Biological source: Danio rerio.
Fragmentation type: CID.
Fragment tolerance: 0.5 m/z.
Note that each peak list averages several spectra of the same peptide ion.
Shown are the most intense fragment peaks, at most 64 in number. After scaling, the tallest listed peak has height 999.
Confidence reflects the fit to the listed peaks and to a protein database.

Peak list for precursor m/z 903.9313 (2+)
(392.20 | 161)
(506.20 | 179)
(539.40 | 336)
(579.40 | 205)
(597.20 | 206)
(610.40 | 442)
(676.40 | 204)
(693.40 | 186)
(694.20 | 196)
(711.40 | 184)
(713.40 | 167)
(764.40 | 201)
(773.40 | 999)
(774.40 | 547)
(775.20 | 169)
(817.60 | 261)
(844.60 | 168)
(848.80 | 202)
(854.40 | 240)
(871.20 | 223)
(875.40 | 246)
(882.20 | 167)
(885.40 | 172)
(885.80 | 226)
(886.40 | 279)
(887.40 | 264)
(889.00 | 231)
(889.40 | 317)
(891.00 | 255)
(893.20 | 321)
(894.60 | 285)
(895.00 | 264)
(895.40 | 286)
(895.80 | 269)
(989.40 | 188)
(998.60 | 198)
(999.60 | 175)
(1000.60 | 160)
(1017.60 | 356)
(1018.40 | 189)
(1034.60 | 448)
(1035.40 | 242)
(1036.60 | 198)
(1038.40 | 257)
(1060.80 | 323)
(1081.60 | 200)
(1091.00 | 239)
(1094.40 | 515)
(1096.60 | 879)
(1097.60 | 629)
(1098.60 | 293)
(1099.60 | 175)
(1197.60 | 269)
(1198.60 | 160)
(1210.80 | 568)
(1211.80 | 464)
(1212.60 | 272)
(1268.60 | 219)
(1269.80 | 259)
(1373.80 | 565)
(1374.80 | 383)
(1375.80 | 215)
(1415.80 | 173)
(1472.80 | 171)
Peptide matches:
1. SSC[+57.0215]VYNPLIYAFMNK (0.99)
Modified residues: carbamidomethylation on C3 | Elemental formula: C82H123N19O23S2 | Calculated mass: 1805.8481 Da | Matched intensity: 53%
Identified fragments: 392.20 [y3] | 539.40 [y4] | 610.40 [y5] | 773.40 [y6] | 886.40 [y7] | 999.60 [y8] | 1096.60 [y9] | 1210.80 [y10] | 1373.80 [y11] | 1472.80 [y12] | 597.20 [b5] | 711.40 [b6] | 1034.60 [b9] | 1197.60 [b10] | 1268.60 [b11] | 1415.80 [b12] | 579.40 [b5-H2O] | 693.40 [b6-H2O] | 1017.60 [b9-NH3] | 895.00 [prec-H2O++] | 774.40 [y6 isotope] | 1018.40 [b9-NH3 isotope] | 1035.40 [b9 isotope] | 1097.60 [y9 isotope] | 1198.60 [b10 isotope] | 1211.80 [y10 isotope] | 1374.80 [y11 isotope]